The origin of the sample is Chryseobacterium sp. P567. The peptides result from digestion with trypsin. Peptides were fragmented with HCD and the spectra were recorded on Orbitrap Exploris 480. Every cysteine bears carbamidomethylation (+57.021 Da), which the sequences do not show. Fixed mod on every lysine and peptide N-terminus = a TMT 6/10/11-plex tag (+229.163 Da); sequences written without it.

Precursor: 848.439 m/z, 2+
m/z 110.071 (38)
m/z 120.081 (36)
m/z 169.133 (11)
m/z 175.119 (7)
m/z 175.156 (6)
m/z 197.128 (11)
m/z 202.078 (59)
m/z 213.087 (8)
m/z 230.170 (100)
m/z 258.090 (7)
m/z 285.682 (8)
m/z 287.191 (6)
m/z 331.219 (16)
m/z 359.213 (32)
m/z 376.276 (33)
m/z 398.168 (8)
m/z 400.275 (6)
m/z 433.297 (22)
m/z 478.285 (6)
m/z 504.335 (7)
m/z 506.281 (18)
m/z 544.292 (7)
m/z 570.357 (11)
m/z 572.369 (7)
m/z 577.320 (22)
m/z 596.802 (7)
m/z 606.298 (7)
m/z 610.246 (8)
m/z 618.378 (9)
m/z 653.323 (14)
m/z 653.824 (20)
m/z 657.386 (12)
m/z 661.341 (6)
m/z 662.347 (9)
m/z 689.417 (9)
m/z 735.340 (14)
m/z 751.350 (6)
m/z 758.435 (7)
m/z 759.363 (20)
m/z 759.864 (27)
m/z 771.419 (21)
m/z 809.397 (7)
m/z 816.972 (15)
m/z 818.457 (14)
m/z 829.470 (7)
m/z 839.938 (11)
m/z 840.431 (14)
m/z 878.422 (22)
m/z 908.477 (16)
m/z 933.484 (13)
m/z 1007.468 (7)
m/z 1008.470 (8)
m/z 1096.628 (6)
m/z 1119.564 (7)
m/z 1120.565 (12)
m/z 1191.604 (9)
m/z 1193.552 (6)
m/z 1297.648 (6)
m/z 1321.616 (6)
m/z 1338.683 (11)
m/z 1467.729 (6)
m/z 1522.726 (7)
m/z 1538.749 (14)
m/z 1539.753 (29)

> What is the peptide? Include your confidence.
EFAWDEANQK, 0.99

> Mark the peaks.
mz,ion
120.081,imm. F
230.170,intact tag
331.219,a1
359.213,b1
376.276,y1
478.285,a2
504.335,y2
506.281,b2
577.320,b3
618.378,y3
689.417,y4
818.457,y5
878.422,b5
933.484,y6
1007.468,b6
1008.470,b6 iso1
1119.564,y7

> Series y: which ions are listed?
y1, y2, y3, y4, y5, y6 and y7.

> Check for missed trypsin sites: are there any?
No, none.

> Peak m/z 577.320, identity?
The peak at m/z 577.320 is the ion b3, which here means the first 3 residues (EFA), charge 1+.

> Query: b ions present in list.
b1, b2, b3, b5 and b6.